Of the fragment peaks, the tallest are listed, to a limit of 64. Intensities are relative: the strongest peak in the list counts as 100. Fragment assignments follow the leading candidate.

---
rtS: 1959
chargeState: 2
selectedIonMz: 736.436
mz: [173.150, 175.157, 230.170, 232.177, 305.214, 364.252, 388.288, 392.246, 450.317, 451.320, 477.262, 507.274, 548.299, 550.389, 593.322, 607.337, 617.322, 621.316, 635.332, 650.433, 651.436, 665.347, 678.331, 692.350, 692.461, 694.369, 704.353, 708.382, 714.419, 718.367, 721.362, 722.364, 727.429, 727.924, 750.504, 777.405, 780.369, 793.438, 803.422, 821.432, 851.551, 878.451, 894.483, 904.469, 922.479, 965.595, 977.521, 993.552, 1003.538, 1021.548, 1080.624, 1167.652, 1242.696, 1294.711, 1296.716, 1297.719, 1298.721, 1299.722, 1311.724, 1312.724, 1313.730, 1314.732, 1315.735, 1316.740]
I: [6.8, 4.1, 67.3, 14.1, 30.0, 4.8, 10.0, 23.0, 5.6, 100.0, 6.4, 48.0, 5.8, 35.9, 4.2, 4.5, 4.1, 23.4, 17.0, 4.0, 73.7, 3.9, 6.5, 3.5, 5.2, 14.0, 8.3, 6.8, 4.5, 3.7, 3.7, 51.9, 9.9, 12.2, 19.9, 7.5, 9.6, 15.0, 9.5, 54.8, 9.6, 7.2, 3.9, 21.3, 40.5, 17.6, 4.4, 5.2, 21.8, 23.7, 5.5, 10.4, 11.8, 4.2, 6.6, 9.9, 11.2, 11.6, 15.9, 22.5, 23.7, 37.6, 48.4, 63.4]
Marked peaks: y1 451.320, y2 550.389, y3 651.436, y4 750.504, y5 851.551, y6 965.595, y7 1080.624, b1 392.246, b2 507.274, b3 621.316, b4 722.364, b5 821.432, b6 922.479, b7 1021.548, b4-H2O 704.353, b5-H2O 803.422, b6-H2O 904.469, b7-H2O 1003.538, a1 364.252, a3 593.322, a4 694.369, a5 793.438, a6 894.483, a7 993.552, p-H2O^2+ 727.429, p-NH3^2+ 727.924, tag ion 305.214
Proposed peptide: (tmtpro)-SDNTVTVK(tmtpro)
Probability correct: 0.99
Not ruled out: none
Explained intensity: 58%; Precursor neutral mass: 1470.857 Da; Order not shown by the fragments: none

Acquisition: Taxon: Arabidopsis thaliana. Recorded for this sample: material: seedlings; medium: MS solid medium. The protein sample was treated with trypsin for digestion. Data were collected with HCD fragmentation on Q Exactive HF.